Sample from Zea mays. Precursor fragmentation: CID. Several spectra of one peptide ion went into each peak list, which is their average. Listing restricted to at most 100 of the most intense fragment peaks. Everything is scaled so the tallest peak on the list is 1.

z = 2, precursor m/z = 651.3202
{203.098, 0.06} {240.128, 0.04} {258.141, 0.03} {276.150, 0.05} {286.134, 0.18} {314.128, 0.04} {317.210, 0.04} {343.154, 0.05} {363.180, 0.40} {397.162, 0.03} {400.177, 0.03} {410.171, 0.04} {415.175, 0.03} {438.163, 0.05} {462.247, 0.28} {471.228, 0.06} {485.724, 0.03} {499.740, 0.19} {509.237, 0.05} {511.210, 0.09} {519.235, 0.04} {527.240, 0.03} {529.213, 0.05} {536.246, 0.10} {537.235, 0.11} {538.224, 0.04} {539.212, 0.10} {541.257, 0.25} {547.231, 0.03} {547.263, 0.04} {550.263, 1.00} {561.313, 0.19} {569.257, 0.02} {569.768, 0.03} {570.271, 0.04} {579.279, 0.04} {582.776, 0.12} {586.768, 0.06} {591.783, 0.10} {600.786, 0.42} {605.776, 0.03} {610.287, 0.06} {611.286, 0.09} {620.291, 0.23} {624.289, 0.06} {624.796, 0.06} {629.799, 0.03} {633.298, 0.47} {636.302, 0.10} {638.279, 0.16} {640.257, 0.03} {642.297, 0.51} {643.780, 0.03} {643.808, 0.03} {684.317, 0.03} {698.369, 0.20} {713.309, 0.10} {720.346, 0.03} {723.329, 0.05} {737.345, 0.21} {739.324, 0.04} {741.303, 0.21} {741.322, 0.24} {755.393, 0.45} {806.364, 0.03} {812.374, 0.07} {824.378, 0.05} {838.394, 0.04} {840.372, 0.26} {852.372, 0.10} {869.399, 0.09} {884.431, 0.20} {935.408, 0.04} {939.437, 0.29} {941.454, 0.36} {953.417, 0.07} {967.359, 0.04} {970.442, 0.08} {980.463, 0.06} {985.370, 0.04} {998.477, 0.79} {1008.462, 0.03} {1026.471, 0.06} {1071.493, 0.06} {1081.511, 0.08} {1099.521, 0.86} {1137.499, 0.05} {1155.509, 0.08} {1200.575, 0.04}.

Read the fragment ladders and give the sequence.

The neutral mass calculated from the precursor m/z 651.3202 and charge 2+ is 1300.626 Da.

y ladder as read from the C-terminus, with water plus a proton (19.018) as the base:
y2 276.150: +257.132 = a gap that may be A + W, or E + K, or R + T (this step gives no order)
y3 363.180: +87.030 = S
y4 462.247: +99.067 = V
y5 561.313: +99.066 = V
y6 698.369: +137.056 = H
y7 755.393: +57.024 = G
y8 884.431: +129.038 = E
y9 941.454: +57.023 = G
y10 998.477: +57.023 = G
y11 1099.521: +101.044 = T
y12 1200.575: +101.054 = T
Spacing between the final y ion and MH+: 101.06 = T

b ions read from the N-terminal end; the starting point is a proton (1.007):
b2 203.098: +202.091 = a gap that may be A + M, or C + V, or T + T (this step gives no order)
b(n) 547.231: +344.133 = residues not identified by this step
b(n) 741.303: +194.072 = a gap that may be G + H (this step gives no order)
b(n) 840.372: +99.069 = V
b(n) 939.437: +99.065 = V
b(n) 1026.471: +87.034 = S
b(n) 1155.509: +129.038 = E
Between the last b ion and the whole peptide (MH+ - H2O): 128.11 = K

The spectrum is assigned to TTTGGEGHVVSEK, calculated mass 1300.626 Da.

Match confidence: high, 99%
Assignments:
550.263 → y11++
1099.521 → y11
998.477 → y10
642.297 → precursor-H2O++
755.393 → y7
600.786 → y12++
363.180 → y3
941.454 → y9
939.437 → b10
462.247 → y4
840.372 → b9
541.257 → y11-H2O++
741.303 → b8
884.431 → y8
698.369 → y6
561.313 → y5
499.740 → y10++
286.134 → b3-H2O
591.783 → y12-H2O++
713.309 → a8
1081.511 → y11-H2O
1155.509 → b12
812.374 → a9
203.098 → b2
980.463 → y10-H2O
1026.471 → b11
471.228 → y9++
1137.499 → b12-H2O
343.154 → b4-H2O
276.150 → y2
529.213 → b6-H2O
1200.575 → y12
519.235 → a6
547.231 → b6
400.177 → b5-H2O
258.141 → y2-H2O
1008.462 → b11-H2O
569.257 → b12-H2O++